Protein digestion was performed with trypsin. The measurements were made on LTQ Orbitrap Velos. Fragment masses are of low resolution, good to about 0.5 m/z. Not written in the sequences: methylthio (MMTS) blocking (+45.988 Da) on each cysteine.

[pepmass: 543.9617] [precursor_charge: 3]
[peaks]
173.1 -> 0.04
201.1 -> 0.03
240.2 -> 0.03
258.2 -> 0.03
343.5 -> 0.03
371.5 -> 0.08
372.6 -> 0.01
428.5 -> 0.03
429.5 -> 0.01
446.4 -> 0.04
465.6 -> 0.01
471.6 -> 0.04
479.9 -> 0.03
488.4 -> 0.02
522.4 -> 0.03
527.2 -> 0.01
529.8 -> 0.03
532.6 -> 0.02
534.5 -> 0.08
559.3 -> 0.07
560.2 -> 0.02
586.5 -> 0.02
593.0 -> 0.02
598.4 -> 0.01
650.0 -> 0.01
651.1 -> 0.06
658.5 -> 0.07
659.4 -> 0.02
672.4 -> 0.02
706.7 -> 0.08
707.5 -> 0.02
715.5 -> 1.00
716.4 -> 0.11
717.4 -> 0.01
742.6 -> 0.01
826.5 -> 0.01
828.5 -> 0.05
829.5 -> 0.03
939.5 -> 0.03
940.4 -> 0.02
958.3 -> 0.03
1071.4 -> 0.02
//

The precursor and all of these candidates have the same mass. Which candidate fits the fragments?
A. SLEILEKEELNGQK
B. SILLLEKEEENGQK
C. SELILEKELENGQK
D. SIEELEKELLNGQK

SIEELEKELLNGQK, candidate D.

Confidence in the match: 99%
Annotation: 715.5 (y12++), 706.7 (y12-H2O++), 559.3 (y5), 651.1 (y11++), 446.4 (y4), 173.1 (a2), 958.3 (b8), 258.2 (y2-NH3), 201.1 (b2), 479.9 (b8++), 529.8 (y9++), 593.0 (b10++), 586.5 (y10++), 560.2 (y5 iso1)